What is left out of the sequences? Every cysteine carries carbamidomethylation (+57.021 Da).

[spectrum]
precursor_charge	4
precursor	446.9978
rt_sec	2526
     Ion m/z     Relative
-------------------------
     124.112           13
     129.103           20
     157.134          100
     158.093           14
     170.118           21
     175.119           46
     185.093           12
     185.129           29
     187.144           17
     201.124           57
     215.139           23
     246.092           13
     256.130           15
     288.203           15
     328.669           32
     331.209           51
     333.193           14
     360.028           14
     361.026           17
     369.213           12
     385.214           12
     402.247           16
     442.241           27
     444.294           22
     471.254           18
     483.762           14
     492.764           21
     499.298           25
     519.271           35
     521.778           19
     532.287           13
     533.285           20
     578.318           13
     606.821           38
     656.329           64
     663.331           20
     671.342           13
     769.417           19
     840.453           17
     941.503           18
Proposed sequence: RREQLAETLDEIGVR
Reliability: 90%
Other candidates: none in contention
Modified residues: none
Theoretical neutral mass: 1783.9541 Da
Intensity explained: 26%
Bond coverage: 6 of 14
Interpreted peaks: 331.209: y3, 175.119: y1, 606.821: b10(2+), 442.241: b7(2+), 444.294: y4, 492.764: b8(2+), 483.762: b8-18(2+), 158.093: y1-17, 333.193: b5-18(2+), 671.342: b11(2+)
Another precursor seems to contribute: AILTTAIHACRL, 3+, precursor 447.26. Ions: 185.129: b2, 288.203: y2, 519.271: y4, 656.329: y5, 769.417: y6, 840.453: y7, 941.503: y8

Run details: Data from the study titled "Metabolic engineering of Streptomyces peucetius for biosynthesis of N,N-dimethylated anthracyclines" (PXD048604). Source organism: Streptomyces peucetius subsp. caesius. enzyme=trypsin. The spectra come from Q Exactive HF, and fragmentation was by HCD.